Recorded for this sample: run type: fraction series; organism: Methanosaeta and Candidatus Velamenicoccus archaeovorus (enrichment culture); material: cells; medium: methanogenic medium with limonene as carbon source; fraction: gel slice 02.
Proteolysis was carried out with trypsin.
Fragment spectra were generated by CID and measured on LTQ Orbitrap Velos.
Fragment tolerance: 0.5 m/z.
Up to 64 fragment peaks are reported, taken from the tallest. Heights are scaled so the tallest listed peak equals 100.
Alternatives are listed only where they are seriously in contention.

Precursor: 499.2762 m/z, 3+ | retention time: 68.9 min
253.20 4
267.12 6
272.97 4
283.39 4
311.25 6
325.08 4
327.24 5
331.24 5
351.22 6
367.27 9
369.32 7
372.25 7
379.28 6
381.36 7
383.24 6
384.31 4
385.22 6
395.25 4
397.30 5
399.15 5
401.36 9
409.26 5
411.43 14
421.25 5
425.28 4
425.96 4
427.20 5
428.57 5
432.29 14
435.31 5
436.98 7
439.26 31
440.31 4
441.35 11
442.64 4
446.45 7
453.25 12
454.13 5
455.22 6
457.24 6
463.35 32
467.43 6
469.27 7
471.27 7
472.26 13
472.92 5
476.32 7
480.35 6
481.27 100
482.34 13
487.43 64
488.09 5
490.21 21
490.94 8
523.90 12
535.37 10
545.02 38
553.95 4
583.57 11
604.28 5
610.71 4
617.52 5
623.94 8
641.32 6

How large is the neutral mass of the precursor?
It is 1494.807 Da, since (m/z − 1.00728) × 3 gives that value.

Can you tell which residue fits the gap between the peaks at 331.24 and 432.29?
A residue mass of 101.05, that of threonine (T), matches the observed gap of 101.05.

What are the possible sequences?
EFLYSPLTLTVGR
Reliability: 99%

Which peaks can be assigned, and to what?
y3 at 331.24, y4 at 432.29, y9(2+) at 472.26, b9-H2O(2+) at 523.90, b4-H2O at 535.37, y10-H2O(2+) or y5 at 545.02, b10(2+) at 583.57

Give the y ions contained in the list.
y3, y4 and y9.

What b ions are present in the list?
b10.

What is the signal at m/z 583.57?
m/z 583.57, ion b10(2+), the first 10 residues (EFLYSPLTLT), charge 2+.

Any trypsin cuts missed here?
None were missed.